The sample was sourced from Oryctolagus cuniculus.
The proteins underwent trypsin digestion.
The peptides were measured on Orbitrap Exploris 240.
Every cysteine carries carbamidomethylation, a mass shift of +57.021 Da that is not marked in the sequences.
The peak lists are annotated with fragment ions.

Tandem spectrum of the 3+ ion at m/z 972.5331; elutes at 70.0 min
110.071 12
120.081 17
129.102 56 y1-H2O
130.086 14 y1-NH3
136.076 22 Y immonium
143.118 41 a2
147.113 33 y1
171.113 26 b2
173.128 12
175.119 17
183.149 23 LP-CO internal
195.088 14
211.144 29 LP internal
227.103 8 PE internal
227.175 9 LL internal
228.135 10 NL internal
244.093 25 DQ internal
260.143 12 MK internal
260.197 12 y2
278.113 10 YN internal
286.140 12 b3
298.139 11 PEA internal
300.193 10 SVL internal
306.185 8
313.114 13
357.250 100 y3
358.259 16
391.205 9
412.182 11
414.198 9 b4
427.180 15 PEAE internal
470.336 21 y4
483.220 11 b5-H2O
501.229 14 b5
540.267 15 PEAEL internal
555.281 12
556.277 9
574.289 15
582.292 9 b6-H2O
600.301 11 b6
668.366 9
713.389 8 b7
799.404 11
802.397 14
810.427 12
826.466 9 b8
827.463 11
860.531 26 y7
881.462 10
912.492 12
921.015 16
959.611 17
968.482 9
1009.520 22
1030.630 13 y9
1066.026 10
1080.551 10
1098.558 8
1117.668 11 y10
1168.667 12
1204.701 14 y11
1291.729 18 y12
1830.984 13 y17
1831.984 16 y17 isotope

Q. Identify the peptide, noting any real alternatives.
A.
1. AVDQSVLLMKPEAELSSSAVYNLLPLK, probability 0.99

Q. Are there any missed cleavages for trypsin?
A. None were missed.

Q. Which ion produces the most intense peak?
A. Assignment for m/z 357.250: y3, i.e. the last 3 residues (PLK), charge 1+.

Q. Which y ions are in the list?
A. y1, y2, y3, y4, y7, y9, y10, y11, y12 and y17.

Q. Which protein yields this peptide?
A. Alpha-2-macroglobulin (A2M, G1SQ70), residues 599 to 625.